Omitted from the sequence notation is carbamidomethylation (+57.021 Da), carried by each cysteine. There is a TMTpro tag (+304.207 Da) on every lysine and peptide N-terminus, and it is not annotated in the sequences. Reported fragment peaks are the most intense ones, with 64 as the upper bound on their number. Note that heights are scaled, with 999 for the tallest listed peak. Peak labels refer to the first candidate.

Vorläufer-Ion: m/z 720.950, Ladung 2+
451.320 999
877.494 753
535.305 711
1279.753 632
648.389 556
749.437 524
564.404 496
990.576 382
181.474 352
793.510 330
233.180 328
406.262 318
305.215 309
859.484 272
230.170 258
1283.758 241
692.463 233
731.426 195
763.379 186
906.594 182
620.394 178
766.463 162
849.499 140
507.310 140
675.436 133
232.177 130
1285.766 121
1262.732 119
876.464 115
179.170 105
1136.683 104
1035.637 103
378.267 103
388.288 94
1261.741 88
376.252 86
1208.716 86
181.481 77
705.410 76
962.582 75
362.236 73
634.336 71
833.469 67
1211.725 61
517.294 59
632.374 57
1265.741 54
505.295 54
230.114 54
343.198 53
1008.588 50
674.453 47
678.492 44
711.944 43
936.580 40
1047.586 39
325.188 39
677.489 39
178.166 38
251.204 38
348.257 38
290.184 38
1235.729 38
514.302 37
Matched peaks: 451.320 -> y1 +K | 564.404 -> y2 +I | 692.463 -> y3 +Q | 793.510 -> y4 +T | 906.594 -> y5 +L | 1035.637 -> y6 +E | 406.262 -> b1 +T | 535.305 -> b2 +E | 648.389 -> b3 +L | 749.437 -> b4 +T | 877.494 -> b5 +Q | 990.576 -> b6 +I | 674.453 -> y3-H2O | 675.436 -> y3-NH3 | 517.294 -> b2-H2O | 731.426 -> b4-H2O | 859.484 -> b5-H2O | 378.267 -> a1 | 507.310 -> a2 | 620.394 -> a3 | 849.499 -> a5 | 962.582 -> a6 | 711.944 -> parent-H2O^2 | 230.114 -> int. TQ | 325.188 -> int. LTQ-H2O | 343.198 -> int. LTQ | 305.215 -> cleaved tag
Peptide: TELTQIK, firm
Modified residues: only the fixed ones
Formula: C52[13C]14H115N11[15N]4O19
Share of listed intensity explained: 64%
Observed mass: 1439.885 Da

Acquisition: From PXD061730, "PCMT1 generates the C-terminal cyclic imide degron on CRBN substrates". Species listed for the study: Homo sapiens and Mus musculus. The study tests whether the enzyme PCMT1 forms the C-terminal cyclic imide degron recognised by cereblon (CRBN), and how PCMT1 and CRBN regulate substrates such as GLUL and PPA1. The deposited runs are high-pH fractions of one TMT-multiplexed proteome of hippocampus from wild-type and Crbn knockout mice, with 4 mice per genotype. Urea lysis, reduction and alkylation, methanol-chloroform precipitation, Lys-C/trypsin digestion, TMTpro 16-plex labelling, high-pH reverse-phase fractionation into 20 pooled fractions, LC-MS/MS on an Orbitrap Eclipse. Recorded for this sample: run type: fraction series; material: hippocampus; tmt channels: wild type and Crbn knockout mice (4 each); fraction: 10. The proteins were cleaved with trypsin. Instrument: Orbitrap Eclipse (fragmentation by HCD).